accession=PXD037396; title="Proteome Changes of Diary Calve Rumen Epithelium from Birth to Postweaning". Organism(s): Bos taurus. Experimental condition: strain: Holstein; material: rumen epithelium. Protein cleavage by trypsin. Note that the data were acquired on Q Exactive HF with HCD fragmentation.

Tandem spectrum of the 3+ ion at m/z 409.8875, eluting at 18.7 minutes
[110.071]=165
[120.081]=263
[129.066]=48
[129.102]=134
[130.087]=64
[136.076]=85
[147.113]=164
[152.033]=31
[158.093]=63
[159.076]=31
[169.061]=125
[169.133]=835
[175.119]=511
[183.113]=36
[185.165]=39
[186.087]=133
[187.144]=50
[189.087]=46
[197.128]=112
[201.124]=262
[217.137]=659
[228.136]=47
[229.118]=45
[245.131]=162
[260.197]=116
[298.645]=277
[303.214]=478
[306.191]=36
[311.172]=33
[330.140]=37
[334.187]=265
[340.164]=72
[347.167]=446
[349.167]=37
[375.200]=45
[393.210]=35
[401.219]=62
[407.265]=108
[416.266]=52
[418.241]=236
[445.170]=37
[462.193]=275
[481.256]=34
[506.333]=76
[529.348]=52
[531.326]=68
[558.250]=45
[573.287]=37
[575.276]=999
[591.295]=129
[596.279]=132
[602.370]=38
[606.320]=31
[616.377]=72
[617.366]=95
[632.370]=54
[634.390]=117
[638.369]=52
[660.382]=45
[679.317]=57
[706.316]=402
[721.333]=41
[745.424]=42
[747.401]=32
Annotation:
b6++ 298.645
y3 418.241
Imm-H 110.071
y1 147.113
y1-H2O 129.102
b6 596.279
b7-H2O++ 340.164
y4 531.326
y1-NH3 130.087
y3-NH3 401.219
b7-H2O 679.317
y5 632.370
b7++ 349.167
Candidates, best first: {"HESGKGTLR(+0.98)NK": "20%", "HESGKGTLRN(+0.98)K": "10%"}
Too few site-determining ions to place the modification firmly.
Neutral mass: 1226.641 Da